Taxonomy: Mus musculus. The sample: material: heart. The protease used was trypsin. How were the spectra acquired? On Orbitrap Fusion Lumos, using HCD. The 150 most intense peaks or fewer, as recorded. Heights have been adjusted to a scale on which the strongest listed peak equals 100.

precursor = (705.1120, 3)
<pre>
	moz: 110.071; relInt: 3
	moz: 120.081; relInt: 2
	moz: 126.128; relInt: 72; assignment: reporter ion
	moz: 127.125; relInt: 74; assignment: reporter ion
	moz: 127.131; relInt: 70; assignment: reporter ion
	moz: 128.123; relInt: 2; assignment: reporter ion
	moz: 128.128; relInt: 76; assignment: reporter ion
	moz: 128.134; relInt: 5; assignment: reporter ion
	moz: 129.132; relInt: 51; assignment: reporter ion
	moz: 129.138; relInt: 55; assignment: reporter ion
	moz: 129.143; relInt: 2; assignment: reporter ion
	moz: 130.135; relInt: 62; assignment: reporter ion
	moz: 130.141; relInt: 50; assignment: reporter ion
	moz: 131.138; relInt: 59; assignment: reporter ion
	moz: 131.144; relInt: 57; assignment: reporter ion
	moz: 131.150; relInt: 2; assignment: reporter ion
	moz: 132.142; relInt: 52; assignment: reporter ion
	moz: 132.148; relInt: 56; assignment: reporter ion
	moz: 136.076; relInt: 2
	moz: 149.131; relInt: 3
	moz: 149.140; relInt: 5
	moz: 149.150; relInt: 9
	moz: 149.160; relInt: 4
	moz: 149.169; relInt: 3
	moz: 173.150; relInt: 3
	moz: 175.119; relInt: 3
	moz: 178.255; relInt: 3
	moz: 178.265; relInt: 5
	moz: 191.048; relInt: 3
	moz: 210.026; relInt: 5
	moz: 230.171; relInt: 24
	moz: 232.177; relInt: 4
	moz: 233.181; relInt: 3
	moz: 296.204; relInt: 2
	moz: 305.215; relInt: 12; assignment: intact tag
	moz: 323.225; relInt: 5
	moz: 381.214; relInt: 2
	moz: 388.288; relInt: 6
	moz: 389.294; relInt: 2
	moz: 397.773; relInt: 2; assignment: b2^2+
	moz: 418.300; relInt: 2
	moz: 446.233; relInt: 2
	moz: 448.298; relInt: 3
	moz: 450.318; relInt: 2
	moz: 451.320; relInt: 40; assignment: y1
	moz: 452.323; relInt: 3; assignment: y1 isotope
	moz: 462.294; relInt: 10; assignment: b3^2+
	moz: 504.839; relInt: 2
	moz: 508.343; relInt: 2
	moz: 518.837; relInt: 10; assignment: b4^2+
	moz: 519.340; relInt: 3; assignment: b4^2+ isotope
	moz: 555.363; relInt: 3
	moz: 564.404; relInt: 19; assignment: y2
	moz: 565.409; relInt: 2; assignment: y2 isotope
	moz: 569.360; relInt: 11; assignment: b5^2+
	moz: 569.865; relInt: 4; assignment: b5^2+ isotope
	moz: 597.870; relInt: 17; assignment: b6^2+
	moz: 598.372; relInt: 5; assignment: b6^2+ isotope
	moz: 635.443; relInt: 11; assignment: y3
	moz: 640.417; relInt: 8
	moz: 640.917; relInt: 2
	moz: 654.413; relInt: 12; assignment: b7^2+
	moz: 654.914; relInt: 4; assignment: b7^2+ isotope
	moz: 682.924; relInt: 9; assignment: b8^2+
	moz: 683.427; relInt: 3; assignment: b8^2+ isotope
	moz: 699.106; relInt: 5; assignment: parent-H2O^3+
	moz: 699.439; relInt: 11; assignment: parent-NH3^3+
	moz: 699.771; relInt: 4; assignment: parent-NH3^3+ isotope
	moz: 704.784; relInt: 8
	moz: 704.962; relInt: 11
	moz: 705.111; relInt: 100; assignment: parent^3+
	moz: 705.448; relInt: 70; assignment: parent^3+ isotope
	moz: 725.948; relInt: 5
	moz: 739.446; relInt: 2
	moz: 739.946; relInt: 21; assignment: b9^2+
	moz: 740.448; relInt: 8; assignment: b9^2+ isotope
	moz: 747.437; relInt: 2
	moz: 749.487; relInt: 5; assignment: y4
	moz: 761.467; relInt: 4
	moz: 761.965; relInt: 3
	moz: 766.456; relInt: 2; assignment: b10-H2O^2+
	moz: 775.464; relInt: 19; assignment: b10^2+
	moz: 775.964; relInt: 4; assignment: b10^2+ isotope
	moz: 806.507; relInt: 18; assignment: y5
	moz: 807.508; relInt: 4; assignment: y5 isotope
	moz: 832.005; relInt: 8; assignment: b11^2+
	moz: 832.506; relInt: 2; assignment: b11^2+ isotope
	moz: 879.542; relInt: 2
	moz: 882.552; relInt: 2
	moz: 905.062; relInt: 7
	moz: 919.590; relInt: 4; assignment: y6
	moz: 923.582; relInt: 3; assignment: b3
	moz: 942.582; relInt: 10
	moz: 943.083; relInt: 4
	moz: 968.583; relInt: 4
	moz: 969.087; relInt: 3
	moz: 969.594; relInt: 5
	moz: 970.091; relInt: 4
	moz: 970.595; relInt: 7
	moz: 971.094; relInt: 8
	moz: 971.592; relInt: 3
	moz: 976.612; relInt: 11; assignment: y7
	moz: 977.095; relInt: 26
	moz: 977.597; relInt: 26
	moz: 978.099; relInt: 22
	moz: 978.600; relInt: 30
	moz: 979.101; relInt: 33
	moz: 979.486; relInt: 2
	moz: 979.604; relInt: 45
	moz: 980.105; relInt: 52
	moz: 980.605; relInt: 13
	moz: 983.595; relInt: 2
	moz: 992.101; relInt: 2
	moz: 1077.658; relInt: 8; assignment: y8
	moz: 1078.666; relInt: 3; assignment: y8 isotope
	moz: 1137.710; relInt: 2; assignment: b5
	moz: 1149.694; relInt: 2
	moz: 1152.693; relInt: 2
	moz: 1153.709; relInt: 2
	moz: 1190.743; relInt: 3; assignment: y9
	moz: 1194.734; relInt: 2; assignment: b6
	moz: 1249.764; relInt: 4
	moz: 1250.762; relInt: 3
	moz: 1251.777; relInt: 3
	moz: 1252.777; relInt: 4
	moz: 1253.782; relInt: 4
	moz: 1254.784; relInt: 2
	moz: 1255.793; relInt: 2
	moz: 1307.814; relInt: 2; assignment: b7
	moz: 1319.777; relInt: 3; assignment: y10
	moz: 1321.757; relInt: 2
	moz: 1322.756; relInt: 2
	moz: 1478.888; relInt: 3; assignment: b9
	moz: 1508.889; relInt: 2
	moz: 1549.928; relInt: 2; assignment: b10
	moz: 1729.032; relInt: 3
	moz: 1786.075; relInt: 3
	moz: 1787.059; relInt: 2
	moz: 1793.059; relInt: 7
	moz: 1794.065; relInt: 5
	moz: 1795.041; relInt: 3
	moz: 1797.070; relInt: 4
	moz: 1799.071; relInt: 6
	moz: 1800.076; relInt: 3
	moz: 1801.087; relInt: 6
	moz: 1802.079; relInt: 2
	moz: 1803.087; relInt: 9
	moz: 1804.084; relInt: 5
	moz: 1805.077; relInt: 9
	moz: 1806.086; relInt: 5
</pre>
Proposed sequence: [TMTpro]-GK[TMTpro]ELTGLGNALK[TMTpro]
Conf.: very high, 99%
Alternative assignments: none
PTMs: a TMTpro tag on the N-terminus, a TMTpro tag on K2 and a TMTpro tag on K12
Elemental formula: C76[13C]21H168N18[15N]6O26
Calculated monoisotopic mass: 2112.3088 Da
Share of listed intensity explained: 68%
Protein match: Very long-chain specific acyl-CoA dehydrogenase, mitochondrial (Acadvl, P50544)
Residues: 482-493